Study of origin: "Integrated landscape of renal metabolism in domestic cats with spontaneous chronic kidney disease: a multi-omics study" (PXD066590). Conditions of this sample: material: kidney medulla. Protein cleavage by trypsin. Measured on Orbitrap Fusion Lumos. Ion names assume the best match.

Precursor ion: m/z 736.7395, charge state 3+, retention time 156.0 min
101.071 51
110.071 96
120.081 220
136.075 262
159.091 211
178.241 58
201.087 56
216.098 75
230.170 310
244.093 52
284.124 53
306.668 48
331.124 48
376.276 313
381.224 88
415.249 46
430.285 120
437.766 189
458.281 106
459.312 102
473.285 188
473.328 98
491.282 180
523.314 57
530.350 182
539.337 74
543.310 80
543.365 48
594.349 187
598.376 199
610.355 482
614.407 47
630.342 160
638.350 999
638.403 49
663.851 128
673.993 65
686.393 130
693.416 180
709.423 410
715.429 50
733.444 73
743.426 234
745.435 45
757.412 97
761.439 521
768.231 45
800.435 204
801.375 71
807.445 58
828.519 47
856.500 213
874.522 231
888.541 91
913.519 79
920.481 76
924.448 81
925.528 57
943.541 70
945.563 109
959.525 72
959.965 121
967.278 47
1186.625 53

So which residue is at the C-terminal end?
That is lysine (K).

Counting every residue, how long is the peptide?
It has 15 residues.

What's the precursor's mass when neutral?
Result 2207.197 Da; calc: (m/z − 1.00728) × 3.

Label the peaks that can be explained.
y1 +K(+229.16) 376.276; y2 +M(+15.99) 523.314; y3 +A 594.349; y4 +Y 757.412; y5 +Y 920.481; b2 +(+229.16)-SI 430.285; b4 +PA 598.376; b5 +Y 761.439; b6 +L 874.522; b7 +A 945.563; y2-CH4SO 459.312; y3-CH4SO 530.350; y4-CH4SO 693.416; b5-H2O 743.426; a5 733.444; imm Y 136.075; intact tag 230.170

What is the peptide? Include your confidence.
(+229.16)-SIPAYLAETLYYAM(+15.99)K(+229.16)
Assignment confidence: very strong, 99%
Could also be: -